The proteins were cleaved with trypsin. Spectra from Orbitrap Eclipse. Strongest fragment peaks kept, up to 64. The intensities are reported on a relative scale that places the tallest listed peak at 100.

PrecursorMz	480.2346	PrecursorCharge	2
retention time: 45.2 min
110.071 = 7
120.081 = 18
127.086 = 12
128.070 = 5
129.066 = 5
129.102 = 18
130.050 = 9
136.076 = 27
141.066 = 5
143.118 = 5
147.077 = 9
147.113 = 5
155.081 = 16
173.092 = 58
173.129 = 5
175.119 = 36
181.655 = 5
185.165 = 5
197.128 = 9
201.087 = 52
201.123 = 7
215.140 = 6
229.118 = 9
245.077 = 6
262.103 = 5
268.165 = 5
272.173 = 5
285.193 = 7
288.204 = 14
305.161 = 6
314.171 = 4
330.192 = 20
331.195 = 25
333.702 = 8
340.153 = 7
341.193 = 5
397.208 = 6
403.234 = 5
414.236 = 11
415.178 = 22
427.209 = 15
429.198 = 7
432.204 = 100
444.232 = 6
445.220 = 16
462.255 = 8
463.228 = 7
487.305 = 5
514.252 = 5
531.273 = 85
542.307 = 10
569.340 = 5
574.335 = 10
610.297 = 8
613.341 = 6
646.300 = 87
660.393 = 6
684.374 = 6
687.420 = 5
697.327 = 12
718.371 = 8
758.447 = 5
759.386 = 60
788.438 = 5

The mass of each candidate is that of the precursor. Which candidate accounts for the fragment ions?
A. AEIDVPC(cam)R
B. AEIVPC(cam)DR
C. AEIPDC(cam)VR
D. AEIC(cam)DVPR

The answer is AEIDVPC(cam)R, option A. The counts of b and y ions that match are 8 for A, 5 for B, 5 for C and 6 for D.

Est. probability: 0.99
Labelled peaks:
173.092  a2
175.119  y1
197.128  internal VP
201.087  b2
201.123  internal ID-CO
229.118  internal ID
314.171  b3
415.178  y3-NH3
429.198  b4
432.204  y3
514.252  y4-NH3
531.273  y4
646.300  y5
759.386  y6